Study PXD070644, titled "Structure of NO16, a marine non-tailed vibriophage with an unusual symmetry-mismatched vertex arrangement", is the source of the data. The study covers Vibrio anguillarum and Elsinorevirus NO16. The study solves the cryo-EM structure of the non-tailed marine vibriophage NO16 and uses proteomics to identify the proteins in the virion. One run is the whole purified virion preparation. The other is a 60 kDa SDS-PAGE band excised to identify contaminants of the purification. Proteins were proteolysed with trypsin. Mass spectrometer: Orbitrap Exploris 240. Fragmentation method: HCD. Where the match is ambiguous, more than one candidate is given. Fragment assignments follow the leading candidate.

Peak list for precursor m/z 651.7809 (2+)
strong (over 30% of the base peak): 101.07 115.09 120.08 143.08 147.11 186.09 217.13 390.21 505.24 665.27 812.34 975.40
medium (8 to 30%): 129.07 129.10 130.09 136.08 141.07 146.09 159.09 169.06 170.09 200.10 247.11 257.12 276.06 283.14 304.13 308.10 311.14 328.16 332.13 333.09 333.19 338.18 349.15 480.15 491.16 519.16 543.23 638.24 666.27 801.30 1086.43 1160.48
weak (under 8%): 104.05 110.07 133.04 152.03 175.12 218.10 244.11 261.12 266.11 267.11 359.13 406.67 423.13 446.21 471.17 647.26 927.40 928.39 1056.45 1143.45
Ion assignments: 147.11 y1, 333.19 y2, 390.21 y3, 505.24 y4, 665.27 y5, 812.34 y6, 406.67 y6²⁺, 975.40 y7, 1160.48 y9, 143.08 b2, 200.10 b3, 328.16 b4, 129.10 y1-H2O, 130.09 y1-NH3, 647.26 y5-H2O, 1086.43 y8-NH3, 543.23 y8-H2O²⁺, 1143.45 y9-NH3, 311.14 b4-NH3, 115.09 a2, 129.07 internal AG, 186.09 internal GQ, 244.11 internal GW, 257.12 internal AGQ, 276.06 internal C(cam)D, 308.10 internal FC(cam), 333.09 internal C(cam)DG, 349.15 internal GQY, 359.13 internal DGW, 423.13 internal FC(cam)D, 471.17 internal YFC(cam), 480.15 internal FC(cam)DG, 101.07 Imm-Q, 120.08 Imm-F, 133.04 Imm-C(cam), 136.08 Imm-Y, 159.09 Imm-W
Likeliest peptide: AAGQYFC(cam)DGWK
P(correct): 99%
Mods: carbamidomethylation on C7
Calculated monoisotopic mass: 1301.5499 Da
Precursor mass error: -2.0 ppm
Explained intensity: 79%
Cleavages seen: 9 of 10
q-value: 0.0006
Precursor neutral mass: 1301.547 Da
Peptide ends: one end was not made by the enzyme